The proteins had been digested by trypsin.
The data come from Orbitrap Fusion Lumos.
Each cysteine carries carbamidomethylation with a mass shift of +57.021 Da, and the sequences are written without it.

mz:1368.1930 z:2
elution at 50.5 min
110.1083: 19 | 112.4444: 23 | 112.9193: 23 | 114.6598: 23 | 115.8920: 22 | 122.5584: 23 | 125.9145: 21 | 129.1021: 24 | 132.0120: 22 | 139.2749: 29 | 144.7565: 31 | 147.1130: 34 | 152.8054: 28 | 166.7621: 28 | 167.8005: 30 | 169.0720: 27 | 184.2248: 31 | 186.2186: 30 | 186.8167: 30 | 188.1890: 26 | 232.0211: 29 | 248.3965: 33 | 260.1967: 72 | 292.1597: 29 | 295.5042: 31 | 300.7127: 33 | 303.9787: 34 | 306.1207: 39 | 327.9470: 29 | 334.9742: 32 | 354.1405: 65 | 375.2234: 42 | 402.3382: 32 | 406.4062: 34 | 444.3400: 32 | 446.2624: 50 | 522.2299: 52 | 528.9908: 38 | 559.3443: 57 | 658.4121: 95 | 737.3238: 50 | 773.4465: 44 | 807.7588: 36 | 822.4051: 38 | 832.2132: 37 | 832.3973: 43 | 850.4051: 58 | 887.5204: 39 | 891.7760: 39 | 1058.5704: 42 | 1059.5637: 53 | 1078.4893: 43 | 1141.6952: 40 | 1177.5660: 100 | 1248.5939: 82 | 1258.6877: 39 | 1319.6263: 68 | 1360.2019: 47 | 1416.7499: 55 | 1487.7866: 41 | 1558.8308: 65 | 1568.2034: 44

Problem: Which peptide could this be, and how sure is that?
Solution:
#1 HSEPASQINNVAAGTSLGDLDVLADLK, almost certain

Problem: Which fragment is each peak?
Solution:
1177.5660	b11
658.4121	y6
1248.5939	b12
260.1967	y2
1319.6263	b13
1558.8308	y16
354.1405	b3
850.4051	b8
559.3443	y5
1416.7499	y14
522.2299	b5
446.2624	y4
737.3238	b7
773.4465	y7
832.3973	b8-H2O
1078.4893	b10
1058.5704	y10
375.2234	y3
1487.7866	y15
1258.6877	y12
822.4051	a8
147.1130	y1
129.1021	y1-H2O

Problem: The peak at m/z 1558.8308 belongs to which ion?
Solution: The identity of the m/z 1558.8308 peak is y16: the last 16 residues (AAGTSLGDLDVLADLK), charge 1+.

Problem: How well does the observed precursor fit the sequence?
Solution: Error in ppm: -2.2 (calculated m/z 1368.1960).

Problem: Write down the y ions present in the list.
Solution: y1, y2, y3, y4, y5, y6, y7, y10, y12, y14, y15 and y16.